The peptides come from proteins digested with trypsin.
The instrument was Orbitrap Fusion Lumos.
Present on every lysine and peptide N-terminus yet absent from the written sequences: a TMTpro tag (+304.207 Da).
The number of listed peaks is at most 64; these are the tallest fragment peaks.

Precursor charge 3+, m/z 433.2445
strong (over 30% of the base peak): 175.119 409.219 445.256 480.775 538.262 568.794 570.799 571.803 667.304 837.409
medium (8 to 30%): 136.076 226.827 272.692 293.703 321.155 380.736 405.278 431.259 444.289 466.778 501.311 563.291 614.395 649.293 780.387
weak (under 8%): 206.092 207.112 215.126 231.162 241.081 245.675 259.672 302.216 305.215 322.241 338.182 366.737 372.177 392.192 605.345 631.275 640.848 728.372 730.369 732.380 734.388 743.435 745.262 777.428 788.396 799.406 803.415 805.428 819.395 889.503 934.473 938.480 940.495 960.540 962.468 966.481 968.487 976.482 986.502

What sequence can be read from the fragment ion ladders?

Precursor (3+) at m/z 433.2445: neutral mass 1296.712 Da.

y series read C-terminus first; origin at water plus a proton (19.018):
y1 175.119: +156.101 = R
y2 338.182: +163.063 = Y
y3 409.219: +71.037 = A
y4 538.262: +129.043 = E
y5 667.304: +129.042 = E
y6 780.387: +113.083 = L/I
y7 837.409: +57.022 = G
From the last y ion up to MH+: 460.31 = R with the terminal +304.21

Beginning at a proton (1.007), read the b ions from the N-terminus:
b 889.503: +888.496 = a gap (residues unknown)
b 960.540: +71.037 = A
Subtract the last b ion from the whole peptide (MH+, less water): 319.17 = a gap consistent with R + Y

Answer: the peptide is RGIEEAYR, with calculated mass 1296.711 Da. The mass differences alone cannot distinguish L from I.

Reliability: 99%
Assigned peaks:
ion	m/z
imm. Y	136.076
y1	175.119
b1++	231.162
b2++	259.672
tag ion	305.215
y2-NH3	321.155
y2	338.182
internal-IEE	372.177
b4++	380.736
y3-NH3	392.192
y3	409.219
b5++	445.256
b6++	480.775
b2-NH3	501.311
y4	538.262
b3-NH3	614.395
y5-H2O	649.293
y5	667.304
b4-NH3	743.435
y6	780.387
y7-H2O	819.395
y7	837.409
b5	889.503
b6	960.540